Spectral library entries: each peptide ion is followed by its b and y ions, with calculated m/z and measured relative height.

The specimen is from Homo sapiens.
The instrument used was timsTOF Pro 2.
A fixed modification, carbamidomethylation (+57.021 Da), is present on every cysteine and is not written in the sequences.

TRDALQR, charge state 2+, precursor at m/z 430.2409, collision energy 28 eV
(258.156, 16) [b2]
(303.178, 28) [y2]
(373.183, 42) [b3]
(416.262, 14) [y3]
(444.220, 59) [b4]
(487.299, 37) [y4]
(557.304, 44) [b5]
(602.326, 100) [y5]
(685.363, 63) [b6]

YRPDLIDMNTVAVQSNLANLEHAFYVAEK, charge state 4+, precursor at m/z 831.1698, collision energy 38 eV
(276.155, 57) [y2]
(532.251, 100) [b4]
(610.292, 41) [b10^2]
(645.336, 82) [b5]
(695.345, 48) [b12^2]
(827.430, 93) [y7]
(873.446, 40) [b7]
(964.489, 26) [y8]
(966.994, 32) [y17^2]
(1002.513, 65) [y18^2]
(1004.487, 59) [b8]
(1058.528, 60) [b19^2]

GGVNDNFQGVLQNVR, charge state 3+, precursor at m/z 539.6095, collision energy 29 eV
(274.187, 62) [y2]
(388.230, 15) [y3]
(443.188, 14) [b5]
(516.289, 100) [y4]
(557.231, 23) [b6]
(629.373, 51) [y5]
(728.441, 26) [y6]
(785.463, 55) [y7]
(889.380, 16) [b9]
(913.521, 24) [y8]

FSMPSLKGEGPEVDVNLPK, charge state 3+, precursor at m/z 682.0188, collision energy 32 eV
(235.108, 34) [b2]
(244.166, 59) [y2]
(357.250, 52) [y3]
(505.779, 100) [y9^2]
(534.290, 78) [y10^2]
(566.279, 27) [b11^2]
(570.361, 25) [y5]
(685.388, 64) [y6]
(691.370, 47) [y13^2]
(784.456, 17) [y7]
(787.382, 60) [b15^2]
(791.412, 59) [b7]
(791.428, 95) [y15^2]
(839.954, 69) [y16^2]
(900.945, 13) [b17^2]
(905.474, 78) [y17^2]
(913.499, 29) [y8]
(1010.552, 29) [y9]
(1034.498, 69) [b10]
(1067.573, 46) [y10]
(1253.637, 27) [y12]

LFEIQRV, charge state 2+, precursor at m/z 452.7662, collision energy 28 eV
(274.187, 74) [y2]
(402.246, 21) [y3]
(515.330, 45) [y4]
(644.373, 100) [y5]
(791.441, 53) [y6]

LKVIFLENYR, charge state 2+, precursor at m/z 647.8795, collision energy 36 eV
(242.186, 17) [b2]
(581.268, 100) [y4]
(601.407, 69) [b5]
(694.352, 89) [y5]
(841.420, 18) [y6]
(954.504, 58) [y7]
(1053.573, 72) [y8]

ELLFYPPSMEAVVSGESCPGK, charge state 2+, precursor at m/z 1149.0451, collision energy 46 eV
(301.187, 30) [y3]
(356.218, 100) [b3]
(461.218, 66) [y4]
(503.286, 64) [b4]
(548.250, 48) [y5]
(666.350, 69) [b5]
(734.314, 28) [y7]
(821.346, 13) [y8]
(920.414, 63) [y9]
(1078.528, 14) [b9]
(1090.520, 14) [y11]
(1278.608, 59) [b11]
(1534.688, 11) [y15]
(1631.740, 36) [y16]

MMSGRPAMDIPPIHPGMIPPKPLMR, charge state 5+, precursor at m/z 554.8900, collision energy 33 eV
(419.752, 12) [y7^2]
(516.296, 72) [y4]
(644.391, 42) [y5]
(731.333, 49) [b7]
(741.444, 63) [y6]
(838.497, 100) [y7]
(840.976, 25) [y15^2]
(951.581, 23) [y8]
(1082.621, 9) [y9]
(1236.696, 47) [y11]
(1688.807, 9) [b16]

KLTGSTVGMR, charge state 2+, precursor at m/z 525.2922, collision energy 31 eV
(363.181, 27) [y3]
(462.249, 43) [y4]
(563.297, 80) [y5]
(707.350, 100) [y7]
(808.398, 77) [y8]
(921.482, 84) [y9]

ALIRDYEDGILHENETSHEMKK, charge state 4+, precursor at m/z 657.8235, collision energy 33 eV
(336.679, 99) [y5^2]
(406.248, 64) [y3]
(430.718, 7) [y7^2]
(495.240, 33) [y8^2]
(517.251, 77) [b9^2]
(569.341, 33) [b5]
(616.782, 45) [y10^2]
(672.350, 22) [y5]
(685.312, 16) [y11^2]
(732.404, 20) [b6]
(741.854, 35) [y12^2]
(759.382, 28) [y6]
(798.396, 18) [y13^2]
(860.429, 7) [y7]
(861.446, 40) [b7]
(884.420, 30) [y15^2]
(884.929, 30) [b15^2]
(935.453, 100) [b16^2]
(976.473, 41) [b8]
(1033.495, 54) [b9]
(1146.579, 8) [b10]
(1232.558, 7) [y10]
(1369.616, 38) [y11]
(1396.722, 9) [b12]

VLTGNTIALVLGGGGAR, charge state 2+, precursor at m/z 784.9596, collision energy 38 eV
(417.220, 38) [y5]
(474.242, 100) [y6]
(485.272, 45) [b5]
(586.320, 14) [b6]
(587.326, 76) [y7]
(686.394, 72) [y8]
(699.404, 41) [b7]
(770.441, 18) [b8]
(799.478, 61) [y9]
(870.516, 55) [y10]
(883.525, 28) [b9]
(982.593, 7) [b10]
(983.600, 42) [y11]
(1084.647, 59) [y12]
(1198.690, 8) [y13]
(1255.712, 7) [y14]
(1356.759, 24) [y15]

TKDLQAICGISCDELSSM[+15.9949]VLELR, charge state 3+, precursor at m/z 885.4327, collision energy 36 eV
(345.177, 11) [b3]
(417.246, 65) [y3]
(458.261, 12) [b4]
(494.250, 12) [b9^2]
(530.330, 25) [y4]
(532.294, 44) [y9^2]
(594.308, 49) [b11^2]
(629.398, 12) [y5]
(657.357, 29) [b6]
(770.441, 44) [b7]
(776.433, 26) [y6]
(852.900, 100) [b15^2]
(863.466, 30) [y7]
(939.932, 30) [b17^2]
(942.929, 29) [y16^2]
(950.498, 28) [y8]
(1034.989, 11) [y18^2]
(1063.582, 73) [y9]
(1100.577, 44) [b10]
(1119.526, 51) [b20^2]
(1307.651, 12) [y11]

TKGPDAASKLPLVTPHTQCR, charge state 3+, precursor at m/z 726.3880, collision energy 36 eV
(230.150, 42) [b2]
(351.161, 36) [y5^2]
(399.687, 100) [y6^2]
(450.211, 49) [y7^2]
(463.208, 30) [y3]
(485.272, 48) [b10^2]
(499.251, 30) [b5]
(533.798, 30) [b11^2]
(564.256, 17) [y4]
(570.288, 17) [b6]
(590.340, 32) [b12^2]
(604.814, 36) [y10^2]
(639.874, 40) [b13^2]
(641.325, 17) [b7]
(661.356, 27) [y11^2]
(690.398, 28) [b14^2]
(701.315, 38) [y5]
(725.403, 38) [y12^2]
(728.357, 36) [b8]
(798.368, 55) [y6]
(839.956, 17) [y15^2]
(897.470, 26) [y16^2]
(899.415, 44) [y7]
(945.996, 34) [y17^2]
(969.536, 16) [b10]
(974.507, 36) [y18^2]
(998.484, 17) [y8]
(1111.568, 7) [y9]
(1179.673, 21) [b12]
(1208.620, 54) [y10]
(1278.742, 18) [b13]
(1321.704, 30) [y11]
(1607.869, 15) [y14]

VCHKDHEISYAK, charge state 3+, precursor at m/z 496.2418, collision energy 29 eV
(218.150, 29) [y2]
(260.106, 66) [b2]
(381.213, 23) [y3]
(389.177, 52) [b6^2]
(397.165, 60) [b3]
(424.219, 90) [y7^2]
(453.698, 74) [b7^2]
(468.245, 100) [y4]
(510.240, 77) [b8^2]
(545.780, 13) [y9^2]
(553.756, 51) [b9^2]
(581.329, 89) [y5]
(614.309, 56) [y10^2]
(635.288, 69) [b10^2]
(640.287, 24) [b5]
(694.325, 34) [y11^2]
(710.372, 51) [y6]
(777.346, 39) [b6]
(847.431, 13) [y7]
(906.389, 68) [b7]
(962.458, 38) [y8]
(1090.553, 32) [y9]